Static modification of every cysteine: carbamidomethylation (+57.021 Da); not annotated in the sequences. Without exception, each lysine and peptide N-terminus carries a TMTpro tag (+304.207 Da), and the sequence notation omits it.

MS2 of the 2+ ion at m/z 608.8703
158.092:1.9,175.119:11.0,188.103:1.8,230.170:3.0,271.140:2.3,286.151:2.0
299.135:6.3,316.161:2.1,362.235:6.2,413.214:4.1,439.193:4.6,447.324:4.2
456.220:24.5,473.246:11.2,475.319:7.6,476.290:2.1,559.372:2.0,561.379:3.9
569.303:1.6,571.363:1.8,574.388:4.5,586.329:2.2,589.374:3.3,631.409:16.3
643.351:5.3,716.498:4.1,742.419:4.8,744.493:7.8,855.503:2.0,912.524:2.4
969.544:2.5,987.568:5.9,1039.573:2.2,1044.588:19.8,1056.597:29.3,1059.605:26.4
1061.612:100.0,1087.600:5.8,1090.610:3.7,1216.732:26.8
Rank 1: GIVGLP(ox)GQR (likely)
Observed mass: 1215.726 Da
Ions assigned:
- 175.119: y1
- 473.246: y4
- 586.329: y5
- 643.351: y6
- 742.419: y7
- 855.503: y8
- 362.235: b1
- 475.319: b2
- 574.388: b3
- 631.409: b4
- 744.493: b5
- 158.092: y1-NH3
- 286.151: y2-NH3
- 456.220: y4-NH3
- 569.303: y5-NH3
- 447.324: a2
- 716.498: a5
- 1216.732: parent
- 299.135: P(ox)GQ internal

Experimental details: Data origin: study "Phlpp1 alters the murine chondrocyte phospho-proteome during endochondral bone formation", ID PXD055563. Sample from Mus musculus. Recorded for this sample: material: chondrocytes; extract: total protein (unenriched); fraction: 09. The digest was prepared with trypsin. Instrument used: Orbitrap Fusion Lumos.